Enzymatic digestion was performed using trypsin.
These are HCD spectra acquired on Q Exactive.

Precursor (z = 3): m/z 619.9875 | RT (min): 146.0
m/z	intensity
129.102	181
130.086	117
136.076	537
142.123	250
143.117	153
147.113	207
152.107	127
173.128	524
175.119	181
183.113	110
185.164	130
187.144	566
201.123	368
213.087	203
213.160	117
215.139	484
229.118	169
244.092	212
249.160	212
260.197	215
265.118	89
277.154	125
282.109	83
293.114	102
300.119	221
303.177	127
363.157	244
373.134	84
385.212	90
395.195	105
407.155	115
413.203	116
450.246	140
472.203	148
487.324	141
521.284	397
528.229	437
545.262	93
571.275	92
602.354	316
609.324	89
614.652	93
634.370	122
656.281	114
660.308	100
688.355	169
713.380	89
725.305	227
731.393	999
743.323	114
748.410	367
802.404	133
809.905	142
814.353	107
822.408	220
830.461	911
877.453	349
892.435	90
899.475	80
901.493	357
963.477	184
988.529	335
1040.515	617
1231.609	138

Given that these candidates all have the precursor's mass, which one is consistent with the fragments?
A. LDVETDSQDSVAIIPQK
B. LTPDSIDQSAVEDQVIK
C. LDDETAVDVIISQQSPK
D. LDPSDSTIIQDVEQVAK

Candidate B. How many b and y ions match? 2 for A, 11 for B, 2 for C and 4 for D.

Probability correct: 99%
Matched peaks:
147.113  y1
260.197  y2
487.324  y4
602.354  y5
731.393  y6
830.461  y7
901.493  y8
988.529  y9
1231.609  y11
822.408  y15++
215.139  b2
129.102  y1-H2O
130.086  y1-NH3
713.380  y6-H2O
609.324  b6-H2O
187.144  a2
282.109  int(PDS-H2O)
300.119  int(PDS)
373.134  int(EDQ)
413.203  int(PDSI)
472.203  int(VEDQ)
528.229  int(PDSID)
Probable co-eluting peptide: SIYENIAFGAR, 2+, precursor 620.82. Ions: y1 175.119, b2 201.123, y3 303.177, y4 450.246, y5 521.284, y6 634.370, y7 748.410, y8 877.453, y9 1040.515